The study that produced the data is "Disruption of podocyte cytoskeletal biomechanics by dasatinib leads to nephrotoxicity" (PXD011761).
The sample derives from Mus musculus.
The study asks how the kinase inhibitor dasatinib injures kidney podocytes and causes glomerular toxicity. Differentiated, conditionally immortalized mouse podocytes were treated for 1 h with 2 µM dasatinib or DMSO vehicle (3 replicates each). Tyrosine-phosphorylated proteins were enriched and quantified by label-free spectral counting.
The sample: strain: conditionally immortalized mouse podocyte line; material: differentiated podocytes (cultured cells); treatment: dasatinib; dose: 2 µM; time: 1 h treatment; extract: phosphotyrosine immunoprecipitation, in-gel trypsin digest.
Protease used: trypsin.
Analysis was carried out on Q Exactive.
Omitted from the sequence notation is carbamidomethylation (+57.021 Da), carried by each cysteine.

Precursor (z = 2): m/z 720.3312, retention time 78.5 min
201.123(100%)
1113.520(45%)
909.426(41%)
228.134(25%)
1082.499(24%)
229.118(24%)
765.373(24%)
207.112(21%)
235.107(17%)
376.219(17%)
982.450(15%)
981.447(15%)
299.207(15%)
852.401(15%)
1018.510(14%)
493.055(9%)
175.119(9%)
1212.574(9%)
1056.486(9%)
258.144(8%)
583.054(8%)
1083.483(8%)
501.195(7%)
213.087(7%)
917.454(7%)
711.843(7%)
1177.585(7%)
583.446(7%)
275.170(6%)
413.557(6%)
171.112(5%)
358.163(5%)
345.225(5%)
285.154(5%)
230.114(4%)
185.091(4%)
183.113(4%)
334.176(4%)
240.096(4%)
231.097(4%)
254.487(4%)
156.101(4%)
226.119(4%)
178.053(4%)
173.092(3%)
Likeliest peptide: DIETSEEM(ox)LTQK (high, 99%)
Mods: oxidation on M8
Elemental formula: C58H98N14O26S
Theoretical neutral mass: 1438.6497 Da
Precursor error: -1.3 ppm
Intensity explained: 42%
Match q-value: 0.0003
Source protein: Inhibitor of nuclear factor kappa-B kinase-interacting protein (Ikbip, Q9DBZ1)
Measured neutral mass: 1438.648 Da
Stretches of unproven order: D1-I2, S5-E6, E7-L9, Q11-K12
Assigned peaks: 275.17 [y2+ +QK], 376.22 [y3+ +T], 765.37 [y6+ +EM(ox)L], 981.45 [y8+ +SE], 1082.50 [y9+ +T], 229.12 [b2+ +DI], 358.16 [b3+ +E], 258.14 [y2-NH3+], 917.45 [y8-CH4SO+], 201.12 [a2+], 982.45 [y8+ iso1]